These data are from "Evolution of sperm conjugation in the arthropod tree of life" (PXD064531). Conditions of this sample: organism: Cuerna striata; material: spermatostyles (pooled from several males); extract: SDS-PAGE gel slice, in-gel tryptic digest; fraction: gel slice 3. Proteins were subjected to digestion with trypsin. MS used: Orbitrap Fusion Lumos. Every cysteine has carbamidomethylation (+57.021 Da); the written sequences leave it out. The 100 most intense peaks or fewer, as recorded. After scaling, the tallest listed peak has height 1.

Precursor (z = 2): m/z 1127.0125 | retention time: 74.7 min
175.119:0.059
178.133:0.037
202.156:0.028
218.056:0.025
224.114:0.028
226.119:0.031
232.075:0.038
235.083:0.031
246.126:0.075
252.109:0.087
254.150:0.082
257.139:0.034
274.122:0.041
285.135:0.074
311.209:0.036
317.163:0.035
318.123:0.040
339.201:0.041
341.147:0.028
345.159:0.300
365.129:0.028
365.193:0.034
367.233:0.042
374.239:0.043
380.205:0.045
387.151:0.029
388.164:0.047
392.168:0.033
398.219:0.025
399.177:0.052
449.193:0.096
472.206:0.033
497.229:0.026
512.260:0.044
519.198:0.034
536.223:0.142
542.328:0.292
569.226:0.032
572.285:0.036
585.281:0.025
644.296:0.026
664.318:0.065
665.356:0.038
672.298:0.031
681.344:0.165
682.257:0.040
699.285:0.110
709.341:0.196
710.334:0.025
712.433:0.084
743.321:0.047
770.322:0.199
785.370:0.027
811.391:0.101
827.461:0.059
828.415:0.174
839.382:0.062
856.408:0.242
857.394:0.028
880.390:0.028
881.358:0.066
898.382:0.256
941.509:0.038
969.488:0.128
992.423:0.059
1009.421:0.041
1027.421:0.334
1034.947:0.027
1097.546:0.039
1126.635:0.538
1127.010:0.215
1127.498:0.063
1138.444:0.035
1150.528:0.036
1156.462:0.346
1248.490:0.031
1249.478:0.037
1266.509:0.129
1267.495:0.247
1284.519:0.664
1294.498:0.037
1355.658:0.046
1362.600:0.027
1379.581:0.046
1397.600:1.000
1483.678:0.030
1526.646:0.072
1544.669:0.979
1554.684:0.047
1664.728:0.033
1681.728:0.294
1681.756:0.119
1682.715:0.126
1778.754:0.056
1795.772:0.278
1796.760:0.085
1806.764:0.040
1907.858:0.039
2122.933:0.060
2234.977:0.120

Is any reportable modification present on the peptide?
No, none to report.

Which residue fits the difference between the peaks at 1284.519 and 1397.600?
gap=113.081; residue=leucine or isoleucine (L/I); residue mass=113.084

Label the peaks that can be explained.
1397.600 = y12; 1544.669 = y13; 1284.519 = y11; 1156.462 = y10; 1027.421 = y9; 345.159 = b3; 1681.728 = y14; 1795.772 = y15; 898.382 = y8; 1267.495 = y11-NH3; 856.408 = b7; 1127.010 = precursor++; 770.322 = y7; 709.341 = b6; 828.415 = a7; 681.344 = a6; 536.223 = y5; 1266.509 = y11-H2O; 969.488 = b8; 699.285 = y6; 449.193 = y4; 252.109 = internal NH; 1796.760 = y15 13C; 246.126 = internal CI-CO; 285.135 = internal HF; 1526.646 = y13-H2O; 881.358 = y8-NH3; 839.382 = b7-NH3; 175.119 = y1; 1778.754 = y15-NH3; 399.177 = internal NHF; 388.164 = internal CIN; 1379.581 = y12-H2O; 512.260 = internal INHF; 1009.421 = y9-H2O; 274.122 = internal CI; 318.123 = y2-NH3; 682.257 = y6-NH3; 1097.546 = b9; 232.075 = internal AC; 572.285 = b5; 1138.444 = y10-H2O; 317.163 = a3; 365.193 = internal INH; 519.198 = y5-NH3; 257.139 = internal HF-CO; 392.168 = y3; 1483.678 = b12; 387.151 = internal QEE; 224.114 = internal NH-CO; 1034.947 = y17++; 398.219 = internal HFI; 218.056 = internal GC

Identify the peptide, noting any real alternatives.
LACINHFIQEEQAYSGGCR
Match probability: 0.99